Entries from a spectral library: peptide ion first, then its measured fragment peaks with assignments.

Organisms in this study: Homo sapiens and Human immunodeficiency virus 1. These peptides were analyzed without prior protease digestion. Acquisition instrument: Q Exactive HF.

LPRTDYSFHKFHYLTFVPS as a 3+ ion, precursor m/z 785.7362
1. mz: 203.103, RelativeIntensity: 42, id: y2
2. mz: 229.144, RelativeIntensity: 1
3. mz: 263.139, RelativeIntensity: 4
4. mz: 302.171, RelativeIntensity: 2, id: y3
5. mz: 547.291, RelativeIntensity: 1
6. mz: 583.321, RelativeIntensity: 7, id: b5
7. mz: 746.384, RelativeIntensity: 1, id: b6
8. mz: 791.360, RelativeIntensity: 2
9. mz: 809.371, RelativeIntensity: 7
10. mz: 833.418, RelativeIntensity: 2, id: b7
11. mz: 908.467, RelativeIntensity: 1
12. mz: 937.493, RelativeIntensity: 1
13. mz: 952.490, RelativeIntensity: 2, id: a8
14. mz: 980.484, RelativeIntensity: 6, id: b8
15. mz: 1036.562, RelativeIntensity: 4
16. mz: 1071.504, RelativeIntensity: 3
17. mz: 1074.555, RelativeIntensity: 1
18. mz: 1077.052, RelativeIntensity: 1, id: b17 2+
19. mz: 1089.549, RelativeIntensity: 2, id: a9
20. mz: 1117.543, RelativeIntensity: 8, id: b9
21. mz: 1134.570, RelativeIntensity: 2
22. mz: 1173.622, RelativeIntensity: 2
23. mz: 1245.639, RelativeIntensity: 2, id: b10
24. mz: 1392.707, RelativeIntensity: 1, id: b11
25. mz: 1471.717, RelativeIntensity: 1
26. mz: 1501.769, RelativeIntensity: 2, id: a12
27. mz: 1529.768, RelativeIntensity: 4, id: b12
28. mz: 1570.787, RelativeIntensity: 3
29. mz: 1692.825, RelativeIntensity: 6, id: b13
30. mz: 1746.888, RelativeIntensity: 1
31. mz: 1775.905, RelativeIntensity: 1
32. mz: 1777.915, RelativeIntensity: 5, id: a14
33. mz: 1791.898, RelativeIntensity: 2
34. mz: 1805.914, RelativeIntensity: 12, id: b14
35. mz: 1859.955, RelativeIntensity: 2
36. mz: 1876.953, RelativeIntensity: 2
37. mz: 1888.949, RelativeIntensity: 13, id: b15-H2O
38. mz: 1906.962, RelativeIntensity: 22, id: b15
39. mz: 1922.933, RelativeIntensity: 2
40. mz: 1988.016, RelativeIntensity: 3
41. mz: 2006.022, RelativeIntensity: 2
42. mz: 2008.008, RelativeIntensity: 5
43. mz: 2010.011, RelativeIntensity: 3
44. mz: 2026.033, RelativeIntensity: 15, id: a16
45. mz: 2036.018, RelativeIntensity: 29, id: b16-H2O
46. mz: 2040.014, RelativeIntensity: 5
47. mz: 2054.030, RelativeIntensity: 60, id: b16
48. mz: 2108.079, RelativeIntensity: 5
49. mz: 2125.103, RelativeIntensity: 25, id: a17
50. mz: 2135.086, RelativeIntensity: 22, id: b17-H2O
51. mz: 2153.097, RelativeIntensity: 100, id: b17
Reliability: very strong

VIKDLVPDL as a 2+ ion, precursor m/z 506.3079
1. mz: 70.065, RelativeIntensity: 60, id: immonium P
2. mz: 72.081, RelativeIntensity: 100, id: immonium V
3. mz: 84.081, RelativeIntensity: 25, id: immonium K-NH3
4. mz: 86.096, RelativeIntensity: 88, id: immonium L/I
5. mz: 120.081, RelativeIntensity: 78
6. mz: 129.102, RelativeIntensity: 21
7. mz: 132.102, RelativeIntensity: 15, id: y1
8. mz: 136.076, RelativeIntensity: 5
9. mz: 143.118, RelativeIntensity: 26
10. mz: 166.086, RelativeIntensity: 40
11. mz: 171.113, RelativeIntensity: 21
12. mz: 171.149, RelativeIntensity: 3
13. mz: 183.150, RelativeIntensity: 4
14. mz: 185.092, RelativeIntensity: 9, id: internal-PD-CO
15. mz: 185.165, RelativeIntensity: 23, id: a2
16. mz: 191.118, RelativeIntensity: 10
17. mz: 213.087, RelativeIntensity: 49, id: internal-PD
18. mz: 213.160, RelativeIntensity: 7, id: b2
19. mz: 217.134, RelativeIntensity: 9
20. mz: 219.113, RelativeIntensity: 3
21. mz: 228.134, RelativeIntensity: 3
22. mz: 229.118, RelativeIntensity: 5, id: y2-H2O
23. mz: 229.155, RelativeIntensity: 11
24. mz: 244.129, RelativeIntensity: 11, id: internal-KD
25. mz: 245.128, RelativeIntensity: 5
26. mz: 247.129, RelativeIntensity: 9, id: y2
27. mz: 265.155, RelativeIntensity: 7
28. mz: 273.160, RelativeIntensity: 3
29. mz: 279.170, RelativeIntensity: 3
30. mz: 316.166, RelativeIntensity: 4
31. mz: 326.171, RelativeIntensity: 4, id: y3-H2O
32. mz: 328.187, RelativeIntensity: 8, id: internal-DLV
33. mz: 344.182, RelativeIntensity: 67, id: y3
34. mz: 357.213, RelativeIntensity: 5, id: internal-IKD
35. mz: 399.271, RelativeIntensity: 4
36. mz: 402.168, RelativeIntensity: 4
37. mz: 414.168, RelativeIntensity: 12
38. mz: 428.287, RelativeIntensity: 4, id: a4
39. mz: 438.271, RelativeIntensity: 5, id: b4-H2O
40. mz: 443.250, RelativeIntensity: 3, id: y4
41. mz: 456.282, RelativeIntensity: 35, id: b4
42. mz: 488.205, RelativeIntensity: 5
43. mz: 541.371, RelativeIntensity: 3, id: a5
44. mz: 555.350, RelativeIntensity: 3
45. mz: 569.366, RelativeIntensity: 13, id: b5
46. mz: 640.440, RelativeIntensity: 7, id: a6
47. mz: 668.434, RelativeIntensity: 17, id: b6
48. mz: 712.366, RelativeIntensity: 17
49. mz: 731.347, RelativeIntensity: 5
50. mz: 732.350, RelativeIntensity: 9
51. mz: 737.492, RelativeIntensity: 4
52. mz: 799.456, RelativeIntensity: 5, id: y7
53. mz: 835.479, RelativeIntensity: 8
54. mz: 837.494, RelativeIntensity: 7
55. mz: 906.551, RelativeIntensity: 12
56. mz: 934.547, RelativeIntensity: 31
57. mz: 1005.620, RelativeIntensity: 10
58. mz: 1033.612, RelativeIntensity: 17
59. mz: 1053.620, RelativeIntensity: 11
60. mz: 1081.614, RelativeIntensity: 7
61. mz: 1124.656, RelativeIntensity: 4
62. mz: 1152.689, RelativeIntensity: 5
63. mz: 1180.683, RelativeIntensity: 4
64. mz: 1198.694, RelativeIntensity: 5
Reliability: very strong

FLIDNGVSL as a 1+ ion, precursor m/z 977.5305
1. mz: 213.504, RelativeIntensity: 21
2. mz: 226.118, RelativeIntensity: 8
3. mz: 261.160, RelativeIntensity: 19, id: b2
4. mz: 271.140, RelativeIntensity: 32
5. mz: 287.099, RelativeIntensity: 7
6. mz: 341.146, RelativeIntensity: 8
7. mz: 343.161, RelativeIntensity: 6
8. mz: 358.172, RelativeIntensity: 12
9. mz: 369.141, RelativeIntensity: 7
10. mz: 386.167, RelativeIntensity: 31
11. mz: 409.276, RelativeIntensity: 6
12. mz: 418.208, RelativeIntensity: 5
13. mz: 444.269, RelativeIntensity: 5
14. mz: 454.230, RelativeIntensity: 6
15. mz: 471.257, RelativeIntensity: 6, id: b4-H2O
16. mz: 473.199, RelativeIntensity: 7
17. mz: 482.224, RelativeIntensity: 7
18. mz: 489.269, RelativeIntensity: 16, id: b4
19. mz: 490.229, RelativeIntensity: 7
20. mz: 490.273, RelativeIntensity: 24
21. mz: 499.251, RelativeIntensity: 11
22. mz: 514.267, RelativeIntensity: 8
23. mz: 516.209, RelativeIntensity: 12
24. mz: 530.224, RelativeIntensity: 10
25. mz: 547.250, RelativeIntensity: 6
26. mz: 586.285, RelativeIntensity: 14, id: b5-NH3
27. mz: 594.295, RelativeIntensity: 13
28. mz: 602.301, RelativeIntensity: 18
29. mz: 603.313, RelativeIntensity: 5, id: b5
30. mz: 604.294, RelativeIntensity: 10, id: y6
31. mz: 604.317, RelativeIntensity: 15
32. mz: 612.285, RelativeIntensity: 6
33. mz: 616.317, RelativeIntensity: 6
34. mz: 618.323, RelativeIntensity: 5
35. mz: 628.308, RelativeIntensity: 6
36. mz: 628.354, RelativeIntensity: 7
37. mz: 629.291, RelativeIntensity: 28
38. mz: 630.295, RelativeIntensity: 54
39. mz: 643.306, RelativeIntensity: 22, id: b6-NH3
40. mz: 644.311, RelativeIntensity: 47
41. mz: 646.319, RelativeIntensity: 14
42. mz: 647.322, RelativeIntensity: 49
43. mz: 660.334, RelativeIntensity: 11, id: b6
44. mz: 661.338, RelativeIntensity: 26
45. mz: 715.340, RelativeIntensity: 7
46. mz: 715.383, RelativeIntensity: 35
47. mz: 717.325, RelativeIntensity: 6
48. mz: 717.378, RelativeIntensity: 6, id: y7
49. mz: 718.379, RelativeIntensity: 20
50. mz: 725.369, RelativeIntensity: 8
51. mz: 731.408, RelativeIntensity: 7, id: a7
52. mz: 732.411, RelativeIntensity: 27
53. mz: 734.353, RelativeIntensity: 8
54. mz: 742.388, RelativeIntensity: 25
55. mz: 743.378, RelativeIntensity: 100
56. mz: 759.401, RelativeIntensity: 16, id: b7
57. mz: 760.405, RelativeIntensity: 82
58. mz: 812.400, RelativeIntensity: 6
59. mz: 829.428, RelativeIntensity: 19
60. mz: 830.409, RelativeIntensity: 16
61. mz: 847.438, RelativeIntensity: 28
62. mz: 943.496, RelativeIntensity: 6
63. mz: 960.521, RelativeIntensity: 36
64. mz: 961.504, RelativeIntensity: 31
Reliability: very strong